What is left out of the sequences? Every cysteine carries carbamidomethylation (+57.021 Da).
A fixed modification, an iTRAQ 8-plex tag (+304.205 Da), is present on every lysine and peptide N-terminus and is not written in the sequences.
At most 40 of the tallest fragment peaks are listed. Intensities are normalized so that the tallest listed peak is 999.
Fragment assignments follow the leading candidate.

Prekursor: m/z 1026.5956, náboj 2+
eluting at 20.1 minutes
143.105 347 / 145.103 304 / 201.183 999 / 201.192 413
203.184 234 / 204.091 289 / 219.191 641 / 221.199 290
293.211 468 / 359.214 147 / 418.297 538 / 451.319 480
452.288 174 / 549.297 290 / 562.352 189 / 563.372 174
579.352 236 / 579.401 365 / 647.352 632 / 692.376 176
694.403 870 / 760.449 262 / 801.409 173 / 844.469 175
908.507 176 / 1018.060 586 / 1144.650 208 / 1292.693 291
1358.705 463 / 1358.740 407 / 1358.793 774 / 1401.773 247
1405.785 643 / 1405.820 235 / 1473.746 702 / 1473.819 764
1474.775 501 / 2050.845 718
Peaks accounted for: 418.297: b1+; 451.319: y1+; 562.352: y2-NH3+; 694.403: y3+; 760.449: b4+; 908.507: y5+; 1018.060: parent-NH3++; 1144.650: b7+; 1292.693: y8+; 1358.740: b9+; 1405.785: y9+
Peptide: INDIRVEVDDQK (prob. 99%)
PTMs: only the fixed ones | Theoretical neutral mass: 2051.1472 Da | Error: +14.3 ppm | Bond coverage: 6 of 11 | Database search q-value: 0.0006 | Measured neutral mass: 2051.177 Da | Stretches of unproven order: N2-D3, R5-E7, V8-D9, D10-Q11

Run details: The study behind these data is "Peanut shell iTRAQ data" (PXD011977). The sample was taken from Arachis hypogaea. The digestion used trypsin. Analysis was carried out on TripleTOF 5600.